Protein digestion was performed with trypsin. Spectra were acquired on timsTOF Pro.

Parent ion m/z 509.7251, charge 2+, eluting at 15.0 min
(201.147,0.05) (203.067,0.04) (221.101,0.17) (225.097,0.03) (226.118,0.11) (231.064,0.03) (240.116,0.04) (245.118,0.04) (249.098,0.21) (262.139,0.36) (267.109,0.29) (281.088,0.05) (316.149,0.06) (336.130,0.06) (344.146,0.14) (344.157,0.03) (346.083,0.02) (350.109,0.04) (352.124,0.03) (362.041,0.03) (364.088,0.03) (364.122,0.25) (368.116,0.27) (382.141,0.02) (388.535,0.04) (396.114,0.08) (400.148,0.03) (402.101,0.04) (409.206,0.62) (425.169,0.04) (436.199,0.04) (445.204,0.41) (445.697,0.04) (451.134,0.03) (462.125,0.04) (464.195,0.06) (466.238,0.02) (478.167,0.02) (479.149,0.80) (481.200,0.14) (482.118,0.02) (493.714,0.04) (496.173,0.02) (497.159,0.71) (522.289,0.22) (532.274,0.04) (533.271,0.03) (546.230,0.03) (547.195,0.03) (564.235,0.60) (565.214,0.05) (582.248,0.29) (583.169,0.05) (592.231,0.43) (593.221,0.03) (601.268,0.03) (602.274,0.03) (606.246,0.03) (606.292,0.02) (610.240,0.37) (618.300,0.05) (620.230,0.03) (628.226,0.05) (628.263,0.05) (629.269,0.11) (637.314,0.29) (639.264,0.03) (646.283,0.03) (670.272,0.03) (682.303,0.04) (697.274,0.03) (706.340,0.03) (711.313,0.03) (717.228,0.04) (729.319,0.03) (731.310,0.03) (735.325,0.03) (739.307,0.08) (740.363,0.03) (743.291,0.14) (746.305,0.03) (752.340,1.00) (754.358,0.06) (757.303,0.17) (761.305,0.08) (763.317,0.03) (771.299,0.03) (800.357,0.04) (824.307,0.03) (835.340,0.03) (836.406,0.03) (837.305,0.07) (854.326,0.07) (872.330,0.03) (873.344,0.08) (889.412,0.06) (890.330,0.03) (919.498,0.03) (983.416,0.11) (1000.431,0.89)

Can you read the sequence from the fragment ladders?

Precursor m/z = 509.7251, charge = 2+, neutral mass = 1017.436 Da.

Here is the y series, read from the C-terminus and starting from water plus a proton (19.018):
y2 262.139: +243.121 = perhaps D + K, or R + S (order unknown)
y3 409.206: +147.067 = F
y4 522.289: +113.083 = L/I
y5 637.314: +115.025 = D
y6 752.340: +115.026 = D
y7 889.412: +137.072 = H
The whole peptide (MH+) lies 129.03 above the last y ion, matching E

From a start of one proton (1.007), the b ions read from the N-terminal end:
b2 267.109: +266.102 = perhaps E + H (order unknown)
b3 382.141: +115.032 = D
b4 497.159: +115.018 = D
b5 610.240: +113.081 = L/I
b6 757.303: +147.063 = F
b7 872.330: +115.027 = D
Interval from the last b ion to the full peptide (MH+ less H2O): 128.10 = K

The peptide assignment is EHDDIFDK, for which the calculated mass is 1017.440 Da. These steps cannot tell L from I.

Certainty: 99%
Assigned peaks:
- b(2)-H2O, 249.098
- y(2), 262.139
- b(2), 267.109
- internal DDI, 344.146
- b(3)-H2O, 364.122
- internal HDD, 368.116
- b(3), 382.141
- y(3), 409.206
- y(7)-H2O^2, 436.199
- y(7)^2, 445.204
- b(4)-H2O, 479.149
- internal HDDI, 481.200
- b(4), 497.159
- y(4), 522.289
- a(5), 582.248
- b(5)-H2O, 592.231
- b(5), 610.240
- y(5), 637.314
- a(6), 729.319
- y(6)-NH3, 735.325
- b(6)-H2O, 739.307
- y(6), 752.340
- b(6), 757.303
- b(7)-H2O, 854.326
- b(7), 872.330
- y(7), 889.412